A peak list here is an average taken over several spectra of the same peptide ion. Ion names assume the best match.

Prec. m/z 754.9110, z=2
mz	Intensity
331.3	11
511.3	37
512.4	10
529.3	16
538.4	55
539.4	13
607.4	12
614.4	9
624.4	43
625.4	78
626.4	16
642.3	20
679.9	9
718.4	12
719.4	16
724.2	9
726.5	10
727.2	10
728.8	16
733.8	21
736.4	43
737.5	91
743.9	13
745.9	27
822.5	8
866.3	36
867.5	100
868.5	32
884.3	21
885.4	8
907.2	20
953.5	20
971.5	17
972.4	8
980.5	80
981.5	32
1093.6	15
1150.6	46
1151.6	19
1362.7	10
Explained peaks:
- 867.5: y7
- 737.5: b8-H2O
- 980.5: y8
- 625.4: y5
- 538.4: y4
- 1150.6: y10
- 624.4: b7-H2O
- 511.3: b6-H2O
- 868.5: y7 isotope
- 981.5: y8 isotope
- 745.9: precursor-H2O 2+
- 642.3: b7
- 953.5: b10-H2O
- 1151.6: y10 isotope
- 971.5: b10
- 529.3: b6
- 626.4: y5 isotope
- 1093.6: y9
- 539.4: y4 isotope
- 607.4: y5-H2O
- 512.4: b6-H2O isotope
- 1362.7: b13
- 726.5: y13 2+
- 972.4: b10 isotope
Putative peptide: GPGFGLLLESPFFK (prob. 0.99)
Modified residues: none; Formula: C75H109N15O18; Monoisotopic mass: 1507.8075 Da; Share of listed intensity explained: 76%

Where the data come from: The sample was sourced from Schizosaccharomyces pombe. Fragmentation type: CID. Expect fragment mass errors of up to 0.5 m/z.